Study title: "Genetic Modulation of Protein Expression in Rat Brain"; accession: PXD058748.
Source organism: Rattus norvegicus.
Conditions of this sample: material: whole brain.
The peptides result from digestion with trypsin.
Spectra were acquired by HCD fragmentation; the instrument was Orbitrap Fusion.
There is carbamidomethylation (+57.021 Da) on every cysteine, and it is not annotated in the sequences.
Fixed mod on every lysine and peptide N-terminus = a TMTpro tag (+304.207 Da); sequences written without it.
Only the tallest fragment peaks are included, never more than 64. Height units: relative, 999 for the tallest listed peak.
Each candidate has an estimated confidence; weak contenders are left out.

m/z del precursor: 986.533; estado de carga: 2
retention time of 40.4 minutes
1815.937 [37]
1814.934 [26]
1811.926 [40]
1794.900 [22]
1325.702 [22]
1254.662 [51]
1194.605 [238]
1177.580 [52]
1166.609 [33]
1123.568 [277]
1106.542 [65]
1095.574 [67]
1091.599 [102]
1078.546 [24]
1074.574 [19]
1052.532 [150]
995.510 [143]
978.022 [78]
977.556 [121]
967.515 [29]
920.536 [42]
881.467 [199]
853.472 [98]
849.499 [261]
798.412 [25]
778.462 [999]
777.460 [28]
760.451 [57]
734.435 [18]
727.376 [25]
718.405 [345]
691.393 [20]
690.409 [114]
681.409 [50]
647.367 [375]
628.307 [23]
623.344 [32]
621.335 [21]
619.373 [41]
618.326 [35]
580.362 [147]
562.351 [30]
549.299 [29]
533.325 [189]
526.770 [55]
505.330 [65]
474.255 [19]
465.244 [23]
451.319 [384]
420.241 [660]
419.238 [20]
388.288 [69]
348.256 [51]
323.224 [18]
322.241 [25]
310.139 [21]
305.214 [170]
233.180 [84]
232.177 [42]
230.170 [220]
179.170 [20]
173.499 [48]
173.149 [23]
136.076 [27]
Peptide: DINAYNGAAPTEK
ID confidence: near certain
Mods: only the fixed ones
Chemical formula: C74[13C]14H140N18[15N]4O28
Intensity explained: 83%
Backbone bonds with an ion: 12 of 12
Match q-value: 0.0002
Protein match: Peroxiredoxin-6 (Prdx6, O35244)
Position in protein: 85-97
Protein's organism: Rattus norvegicus
Residues whose order the peaks leave open: none
Annotated peaks:
136.076,imm. Y
305.214,intact tag
420.241,b1
451.319,y1
505.330,a2
533.325,b2
562.351,y2-H2O
580.362,y2
619.373,a3
647.367,b3
681.409,y3
690.409,a4
718.405,b4
760.451,y4-H2O
778.462,y4
849.499,y5
853.472,a5
881.467,b5
920.536,y6
967.515,a6
977.556,y7
978.022,parent-NH3²⁺
995.510,b6
1052.532,b7
1074.574,y8-NH3
1091.599,y8
1095.574,a8
1106.542,b8-NH3
1123.568,b8
1166.609,a9
1177.580,b9-NH3
1194.605,b9
1254.662,y9
1325.702,y10